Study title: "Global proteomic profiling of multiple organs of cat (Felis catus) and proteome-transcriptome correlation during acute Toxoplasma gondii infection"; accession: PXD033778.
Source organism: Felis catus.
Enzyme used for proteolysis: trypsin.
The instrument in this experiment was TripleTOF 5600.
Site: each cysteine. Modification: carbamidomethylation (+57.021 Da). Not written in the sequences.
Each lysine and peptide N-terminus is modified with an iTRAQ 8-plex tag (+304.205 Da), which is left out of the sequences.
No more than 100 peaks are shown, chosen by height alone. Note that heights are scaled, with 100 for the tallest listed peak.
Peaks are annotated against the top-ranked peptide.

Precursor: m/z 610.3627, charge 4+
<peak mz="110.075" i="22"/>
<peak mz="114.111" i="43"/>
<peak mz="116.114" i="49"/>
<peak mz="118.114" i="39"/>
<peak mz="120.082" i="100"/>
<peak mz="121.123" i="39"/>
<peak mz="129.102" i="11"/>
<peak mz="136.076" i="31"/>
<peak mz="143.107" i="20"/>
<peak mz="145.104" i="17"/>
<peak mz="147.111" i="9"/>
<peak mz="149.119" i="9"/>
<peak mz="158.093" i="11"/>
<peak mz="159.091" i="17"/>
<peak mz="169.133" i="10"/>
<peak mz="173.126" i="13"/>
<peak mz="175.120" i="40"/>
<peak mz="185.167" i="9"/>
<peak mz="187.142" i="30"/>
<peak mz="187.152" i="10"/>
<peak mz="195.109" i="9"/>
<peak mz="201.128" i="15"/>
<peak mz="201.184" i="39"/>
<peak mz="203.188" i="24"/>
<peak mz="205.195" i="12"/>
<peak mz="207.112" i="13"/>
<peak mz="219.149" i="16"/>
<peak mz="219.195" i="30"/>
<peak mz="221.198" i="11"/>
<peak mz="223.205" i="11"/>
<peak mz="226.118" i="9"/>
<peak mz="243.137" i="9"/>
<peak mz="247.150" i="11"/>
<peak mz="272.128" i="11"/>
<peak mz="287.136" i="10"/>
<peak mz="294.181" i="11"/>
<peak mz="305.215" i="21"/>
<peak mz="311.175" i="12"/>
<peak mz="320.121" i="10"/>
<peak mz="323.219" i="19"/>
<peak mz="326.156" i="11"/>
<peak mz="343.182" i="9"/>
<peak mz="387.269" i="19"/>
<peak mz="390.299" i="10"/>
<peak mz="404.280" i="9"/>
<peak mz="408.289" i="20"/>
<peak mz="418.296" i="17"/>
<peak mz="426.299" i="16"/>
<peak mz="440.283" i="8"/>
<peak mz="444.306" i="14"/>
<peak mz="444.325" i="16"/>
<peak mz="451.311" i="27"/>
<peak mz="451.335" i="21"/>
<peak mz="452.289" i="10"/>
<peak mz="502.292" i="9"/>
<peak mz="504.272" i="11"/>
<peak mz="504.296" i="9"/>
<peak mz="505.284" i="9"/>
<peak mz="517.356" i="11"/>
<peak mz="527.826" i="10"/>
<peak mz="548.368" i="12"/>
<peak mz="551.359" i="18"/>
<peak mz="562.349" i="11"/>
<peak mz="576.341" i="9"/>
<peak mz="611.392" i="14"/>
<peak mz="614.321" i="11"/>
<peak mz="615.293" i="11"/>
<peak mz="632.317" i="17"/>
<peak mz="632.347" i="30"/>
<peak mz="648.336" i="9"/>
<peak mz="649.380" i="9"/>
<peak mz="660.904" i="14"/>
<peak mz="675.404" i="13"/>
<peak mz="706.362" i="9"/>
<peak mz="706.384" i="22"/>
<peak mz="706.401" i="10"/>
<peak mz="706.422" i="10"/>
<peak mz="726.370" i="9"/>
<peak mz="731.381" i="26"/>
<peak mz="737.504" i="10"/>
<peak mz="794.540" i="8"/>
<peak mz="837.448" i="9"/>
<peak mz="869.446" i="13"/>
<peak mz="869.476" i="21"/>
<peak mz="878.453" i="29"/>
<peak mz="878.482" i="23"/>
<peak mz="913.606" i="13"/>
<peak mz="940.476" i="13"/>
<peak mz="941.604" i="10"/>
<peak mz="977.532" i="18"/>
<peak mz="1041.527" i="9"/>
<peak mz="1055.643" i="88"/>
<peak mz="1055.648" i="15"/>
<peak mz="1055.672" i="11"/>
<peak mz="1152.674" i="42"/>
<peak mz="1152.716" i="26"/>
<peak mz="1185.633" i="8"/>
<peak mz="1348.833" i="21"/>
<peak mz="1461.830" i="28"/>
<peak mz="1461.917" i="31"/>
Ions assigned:
175.120: y(1)
504.272: y(4)
632.347: y(5)
878.482: y(7)
977.532: y(8)
737.504: b(1)
794.540: b(2)
941.604: b(3)
1055.643: b(4)
1152.716: b(5)
1348.833: b(7)
1461.917: b(8)
158.093: y(1)-NH3
287.136: y(2)-NH3
614.321: y(5)-H2O
913.606: a(3)
294.181: int PPV
305.215: whole tag
114.111: reporter ion
116.114: reporter ion
118.114: reporter ion
Putative IDs:
1) KGFNPPVLVFVQSIER | 0.99
Modified residues: only the fixed ones
Calculated monoisotopic mass: 2437.4307 Da
Matched intensity: 29%
Backbone bonds with an ion: 11 of 15
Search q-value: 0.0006
From protein: Probable ATP-dependent RNA helicase DDX52 (DDX52, A0ABI8AAA5)
Residues: 407-422
Species: Felis catus
Order not shown by the fragments: P6-V7, F10-V11, S13-E15